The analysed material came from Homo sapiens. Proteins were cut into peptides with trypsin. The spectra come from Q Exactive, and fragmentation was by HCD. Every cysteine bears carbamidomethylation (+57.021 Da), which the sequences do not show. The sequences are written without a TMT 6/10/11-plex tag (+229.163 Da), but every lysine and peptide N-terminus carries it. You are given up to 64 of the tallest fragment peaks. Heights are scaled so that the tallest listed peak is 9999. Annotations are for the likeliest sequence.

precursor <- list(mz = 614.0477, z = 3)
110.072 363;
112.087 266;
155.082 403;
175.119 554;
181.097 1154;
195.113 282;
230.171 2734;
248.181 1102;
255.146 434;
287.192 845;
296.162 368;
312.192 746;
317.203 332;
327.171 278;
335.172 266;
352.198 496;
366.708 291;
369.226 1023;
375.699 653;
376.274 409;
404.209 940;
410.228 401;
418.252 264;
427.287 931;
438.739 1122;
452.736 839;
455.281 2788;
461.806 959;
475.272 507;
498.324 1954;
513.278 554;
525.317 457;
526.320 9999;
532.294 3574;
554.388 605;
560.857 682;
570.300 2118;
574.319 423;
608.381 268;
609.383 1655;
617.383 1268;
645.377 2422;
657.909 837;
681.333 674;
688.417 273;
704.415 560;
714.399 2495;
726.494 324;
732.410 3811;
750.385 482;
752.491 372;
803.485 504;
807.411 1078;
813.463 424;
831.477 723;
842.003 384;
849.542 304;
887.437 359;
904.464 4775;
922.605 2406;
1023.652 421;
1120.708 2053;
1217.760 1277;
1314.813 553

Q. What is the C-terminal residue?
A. The residue is arginine (R).

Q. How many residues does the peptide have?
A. Length: 14 residues.

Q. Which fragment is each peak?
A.
imm R-17	112.087
y1	175.119
intact tag	230.171
y2-17	255.146
b1	287.192
internal-PPT	296.162
y3-17	352.198
y3	369.226
a3	427.287
b3	455.281
y6^2	461.806
a4	498.324
b4	526.320
internal-PVK	554.388
y8^2	560.857
y9^2	609.383
y10^2	657.909
internal-PTPVK	752.491
internal-PPTPVK	849.542
y6	922.605
y7	1023.652
y8	1120.708
y9	1217.760
y10	1314.813

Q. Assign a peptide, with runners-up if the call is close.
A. GPAAPPPTPVKPPR, 0.99

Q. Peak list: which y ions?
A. y1, y3, y6, y7, y8, y9 and y10.